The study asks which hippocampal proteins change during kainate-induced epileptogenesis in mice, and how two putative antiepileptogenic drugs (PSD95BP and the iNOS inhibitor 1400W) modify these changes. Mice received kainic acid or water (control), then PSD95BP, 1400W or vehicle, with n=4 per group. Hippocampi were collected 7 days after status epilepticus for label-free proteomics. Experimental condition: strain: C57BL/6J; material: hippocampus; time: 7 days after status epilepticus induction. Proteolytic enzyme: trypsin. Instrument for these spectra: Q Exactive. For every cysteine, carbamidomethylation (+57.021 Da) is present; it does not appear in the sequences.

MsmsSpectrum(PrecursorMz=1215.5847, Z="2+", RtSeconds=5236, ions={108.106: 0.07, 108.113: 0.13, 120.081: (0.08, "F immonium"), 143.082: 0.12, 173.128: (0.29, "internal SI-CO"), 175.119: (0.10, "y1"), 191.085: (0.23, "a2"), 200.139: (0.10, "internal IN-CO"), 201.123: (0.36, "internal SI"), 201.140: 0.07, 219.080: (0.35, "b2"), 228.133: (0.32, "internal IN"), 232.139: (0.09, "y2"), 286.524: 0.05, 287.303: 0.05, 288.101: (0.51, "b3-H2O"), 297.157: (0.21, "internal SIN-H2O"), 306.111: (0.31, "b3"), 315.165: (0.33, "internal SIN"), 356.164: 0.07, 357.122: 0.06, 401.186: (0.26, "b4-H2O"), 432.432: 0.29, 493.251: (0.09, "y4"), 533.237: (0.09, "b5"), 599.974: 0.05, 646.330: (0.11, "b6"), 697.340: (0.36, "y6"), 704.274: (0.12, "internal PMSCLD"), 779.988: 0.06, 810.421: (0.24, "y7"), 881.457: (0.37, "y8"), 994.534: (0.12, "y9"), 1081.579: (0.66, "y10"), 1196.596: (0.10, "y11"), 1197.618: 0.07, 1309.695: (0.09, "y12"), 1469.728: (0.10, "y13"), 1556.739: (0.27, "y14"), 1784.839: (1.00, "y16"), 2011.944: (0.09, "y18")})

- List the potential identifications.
  SMSINLPMSCLDSIALGFNFGR
Assignment confidence: 0.99
Other contenders: none in contention

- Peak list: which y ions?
  y1, y2, y4, y6, y7, y8, y9, y10, y11, y12, y13, y14, y16 and y18.